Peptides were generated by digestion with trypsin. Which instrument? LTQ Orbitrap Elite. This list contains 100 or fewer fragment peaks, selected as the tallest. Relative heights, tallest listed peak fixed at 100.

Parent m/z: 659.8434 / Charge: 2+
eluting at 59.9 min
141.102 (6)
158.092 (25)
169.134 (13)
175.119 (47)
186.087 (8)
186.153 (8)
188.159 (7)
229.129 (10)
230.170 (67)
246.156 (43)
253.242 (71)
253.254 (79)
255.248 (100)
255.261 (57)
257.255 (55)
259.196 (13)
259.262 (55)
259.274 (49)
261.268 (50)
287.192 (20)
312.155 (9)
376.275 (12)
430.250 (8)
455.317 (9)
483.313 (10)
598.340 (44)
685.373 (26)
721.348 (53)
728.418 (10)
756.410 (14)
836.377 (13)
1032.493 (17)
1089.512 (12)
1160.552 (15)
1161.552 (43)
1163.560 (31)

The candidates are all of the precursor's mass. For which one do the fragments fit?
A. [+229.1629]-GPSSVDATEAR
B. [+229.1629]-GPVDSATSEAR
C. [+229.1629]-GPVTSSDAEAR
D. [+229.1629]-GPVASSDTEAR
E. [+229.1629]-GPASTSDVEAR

B, sequence [+229.1629]-GPVDSATSEAR. Count the b and y ions that match: 4 for A, 10 for B, 6 for C, 7 for D and 4 for E.

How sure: 99%
Matched peaks: 230.170 tag ion; 721.348 y7; 175.119 y1; 598.340 b4; 246.156 y2; 685.373 b5; 158.092 y1-NH3; 287.192 b1; 1032.493 y10; 756.410 b6; 836.377 y8; 259.196 a1; 229.129 y2-NH3; 483.313 b3; 728.418 a6; 455.317 a3; 312.155 internal PVD